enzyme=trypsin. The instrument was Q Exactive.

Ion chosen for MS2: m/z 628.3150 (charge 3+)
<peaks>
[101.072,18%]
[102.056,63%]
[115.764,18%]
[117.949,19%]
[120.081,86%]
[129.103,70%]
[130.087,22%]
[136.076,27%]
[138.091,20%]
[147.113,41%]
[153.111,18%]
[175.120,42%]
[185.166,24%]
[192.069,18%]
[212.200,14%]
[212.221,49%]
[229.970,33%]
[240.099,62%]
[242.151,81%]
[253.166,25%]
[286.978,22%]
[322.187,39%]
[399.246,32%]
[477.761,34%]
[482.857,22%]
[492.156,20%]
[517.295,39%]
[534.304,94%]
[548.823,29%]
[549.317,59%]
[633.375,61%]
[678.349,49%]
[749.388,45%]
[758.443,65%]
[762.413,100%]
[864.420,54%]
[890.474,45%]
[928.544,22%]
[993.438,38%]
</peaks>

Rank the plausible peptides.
{"IRTYVEQEDAENLFR": "high"}

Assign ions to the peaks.
101.07 → immonium Q
102.06 → immonium E
120.08 → immonium F
136.08 → immonium Y
175.12 → y(1)
253.17 → b(2)-NH3
322.19 → y(2)
534.30 → b(4)
549.32 → y(4)
633.38 → b(5)
678.35 → y(5)
749.39 → y(6)
762.41 → b(6)
864.42 → y(7)
890.47 → b(7)